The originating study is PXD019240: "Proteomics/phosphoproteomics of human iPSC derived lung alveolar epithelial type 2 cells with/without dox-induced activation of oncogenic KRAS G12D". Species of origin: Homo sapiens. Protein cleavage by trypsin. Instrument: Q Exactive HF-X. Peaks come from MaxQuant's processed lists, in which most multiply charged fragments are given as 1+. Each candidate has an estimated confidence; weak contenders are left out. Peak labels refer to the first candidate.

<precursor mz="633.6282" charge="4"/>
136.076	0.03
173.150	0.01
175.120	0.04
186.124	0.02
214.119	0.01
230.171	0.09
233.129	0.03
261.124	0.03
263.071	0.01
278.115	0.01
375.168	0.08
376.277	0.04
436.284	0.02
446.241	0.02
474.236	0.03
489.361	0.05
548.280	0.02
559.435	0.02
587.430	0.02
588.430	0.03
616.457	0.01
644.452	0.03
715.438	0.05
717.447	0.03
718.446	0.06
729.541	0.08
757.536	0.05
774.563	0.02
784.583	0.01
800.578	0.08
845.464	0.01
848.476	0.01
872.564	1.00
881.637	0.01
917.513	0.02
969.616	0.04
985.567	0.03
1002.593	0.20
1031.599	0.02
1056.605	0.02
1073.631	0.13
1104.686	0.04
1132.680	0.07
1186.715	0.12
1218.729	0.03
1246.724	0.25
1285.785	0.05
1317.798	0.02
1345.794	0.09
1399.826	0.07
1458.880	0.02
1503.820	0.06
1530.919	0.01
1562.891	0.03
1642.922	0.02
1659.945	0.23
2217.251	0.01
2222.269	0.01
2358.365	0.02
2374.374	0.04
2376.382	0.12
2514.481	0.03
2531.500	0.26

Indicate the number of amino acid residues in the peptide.
A total of 18 residues.

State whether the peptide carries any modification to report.
Yes, the peptide carries a TMT 6/10/11-plex tag on the N-terminus, a TMT 6/10/11-plex tag on K1 and a TMT 6/10/11-plex tag on K12.

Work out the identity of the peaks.
175.120,y1
548.280,y6
1002.593,y8
1073.631,y9
1186.715,y10
1285.785,y11
1399.826,y12
1562.891,y13
1659.945,y14
587.430,b1
644.452,b2
757.536,b3
872.564,b4
969.616,b5
1132.680,b6
1246.724,b7
1345.794,b8
1458.880,b9
474.236,y5-NH3
985.567,y8-NH3
1056.605,y9-NH3
1642.922,y14-NH3
559.435,a1
616.457,a2
729.541,a3
1104.686,a6
1218.729,a7
1317.798,a8
2531.500,p
186.124,int. NV-CO
214.119,int. NV
233.129,int. PY-CO
261.124,int. PY
278.115,int. YN
375.168,int. PYN
136.076,immonium Y
230.171,tag ion

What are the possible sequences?
[TMT6plex]-K[TMT6plex]GLDPYNVLAPK[TMT6plex]GASGTR
ID confidence: 99%